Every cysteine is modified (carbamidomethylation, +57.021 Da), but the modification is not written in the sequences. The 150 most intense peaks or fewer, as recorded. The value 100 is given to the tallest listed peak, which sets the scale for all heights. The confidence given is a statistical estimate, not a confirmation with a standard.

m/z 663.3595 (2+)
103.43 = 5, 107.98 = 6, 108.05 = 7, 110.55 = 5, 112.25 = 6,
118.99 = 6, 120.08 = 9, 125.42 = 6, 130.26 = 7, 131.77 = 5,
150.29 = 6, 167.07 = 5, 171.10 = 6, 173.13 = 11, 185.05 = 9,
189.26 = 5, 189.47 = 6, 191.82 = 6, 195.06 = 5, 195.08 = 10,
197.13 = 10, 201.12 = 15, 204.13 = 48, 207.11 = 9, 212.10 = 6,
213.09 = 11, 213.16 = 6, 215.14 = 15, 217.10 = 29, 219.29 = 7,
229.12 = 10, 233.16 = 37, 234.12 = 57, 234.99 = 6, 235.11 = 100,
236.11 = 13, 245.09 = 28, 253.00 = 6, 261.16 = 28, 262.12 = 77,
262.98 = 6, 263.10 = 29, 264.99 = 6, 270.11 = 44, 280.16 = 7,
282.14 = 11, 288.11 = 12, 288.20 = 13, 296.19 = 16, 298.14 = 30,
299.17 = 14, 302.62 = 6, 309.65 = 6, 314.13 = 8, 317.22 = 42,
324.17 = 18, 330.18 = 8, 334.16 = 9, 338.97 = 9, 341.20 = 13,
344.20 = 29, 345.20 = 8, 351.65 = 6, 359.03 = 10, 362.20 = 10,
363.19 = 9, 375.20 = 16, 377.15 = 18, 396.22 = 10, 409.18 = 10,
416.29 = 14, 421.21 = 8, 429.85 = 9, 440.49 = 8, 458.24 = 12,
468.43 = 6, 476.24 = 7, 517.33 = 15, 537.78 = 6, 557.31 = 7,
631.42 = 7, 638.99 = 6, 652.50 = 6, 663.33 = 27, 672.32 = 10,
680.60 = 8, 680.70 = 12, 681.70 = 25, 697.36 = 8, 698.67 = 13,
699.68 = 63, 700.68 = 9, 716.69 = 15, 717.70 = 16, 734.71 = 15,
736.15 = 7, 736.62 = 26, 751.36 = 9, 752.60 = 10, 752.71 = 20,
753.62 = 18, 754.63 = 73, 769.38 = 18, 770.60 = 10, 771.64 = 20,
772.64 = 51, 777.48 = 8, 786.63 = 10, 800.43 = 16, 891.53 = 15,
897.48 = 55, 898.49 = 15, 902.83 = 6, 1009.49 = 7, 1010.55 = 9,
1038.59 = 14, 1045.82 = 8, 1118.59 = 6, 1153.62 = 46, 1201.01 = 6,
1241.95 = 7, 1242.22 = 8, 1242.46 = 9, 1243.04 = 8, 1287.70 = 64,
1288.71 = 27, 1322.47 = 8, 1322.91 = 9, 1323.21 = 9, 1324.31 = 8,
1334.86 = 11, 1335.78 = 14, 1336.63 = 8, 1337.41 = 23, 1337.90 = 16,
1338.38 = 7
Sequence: ATDFNFLTVLGK [0.90]
Elemental formula: C62H96N14O18
Monoisotopic mass: 1324.7027 Da
Error: +1.3 ppm
Explained intensity: 13%
Backbone bonds with an ion: 8 of 11
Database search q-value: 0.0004
Measured neutral mass: 1324.704 Da
Order taken from the database: A1-T2, F6-L7, G11-K12
What each peak is: 204.13 y2; 1153.62 y10; 270.11 b3-H2O; 317.22 y3; 891.53 y8; 517.33 y5; 1038.59 y9; 416.29 y4; 288.11 b3; 120.08 F immonium; 777.48 y7; 1009.49 b9

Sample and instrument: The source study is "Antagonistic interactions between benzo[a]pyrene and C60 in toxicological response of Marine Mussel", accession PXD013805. Derived from Mytilus galloprovincialis. Recorded for this sample: material: digestive gland. Proteolysis: trypsin. For these measurements the instrument was LTQ Orbitrap Velos.